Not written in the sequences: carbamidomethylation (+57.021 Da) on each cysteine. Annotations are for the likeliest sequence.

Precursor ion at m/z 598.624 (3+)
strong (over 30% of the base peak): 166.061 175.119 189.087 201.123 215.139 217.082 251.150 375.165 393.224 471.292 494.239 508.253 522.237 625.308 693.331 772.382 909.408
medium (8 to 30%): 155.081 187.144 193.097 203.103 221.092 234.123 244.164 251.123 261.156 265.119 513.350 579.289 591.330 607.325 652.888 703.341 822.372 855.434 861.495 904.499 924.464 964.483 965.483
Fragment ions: 175.119 (y_1 +R), 393.224 (y_3 +FA), 508.253 (y_4 +D), 579.289 (y_5 +A), 693.331 (y_6 +N), 822.372 (y_7 +E), 909.408 (y_8 +S), 251.150 (b_2 +IH), 625.308 (b_6), 772.382 (b_7 +F), 375.165 (internal PGYG), 522.237 (internal PGYGF)
Candidates, best first: {"IHPGYGFLSENADFAR": "99%"}
Mods: none
Molecular formula: C82H116N22O24
Calculated monoisotopic mass: 1792.8533 Da
Intensity explained: 45%
Protein: Pyruvate carboxylase (MMYC01_202948, A0A175WCZ7)
Location: 117-132
Species: Madurella mycetomatis
Measured neutral mass: 1792.850 Da
Peptide ends: one end was not made by the enzyme
Order not fixed by the main ion series: I1-H2, P3-G6, F14-A15

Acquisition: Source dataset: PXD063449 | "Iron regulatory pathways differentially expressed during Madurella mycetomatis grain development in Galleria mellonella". This one is from Madurella mycetomatis. Conditions of this sample: strain: MM55; material: mycelia; treatment: iron limitation; time: 7 days; medium: iron-deplete yeast nitrogen base with glucose and glutamine, pH 6.5; extract: SDS lysate, FASP tryptic digest. Protease for the digest: trypsin. Acquired on Q Exactive with HCD.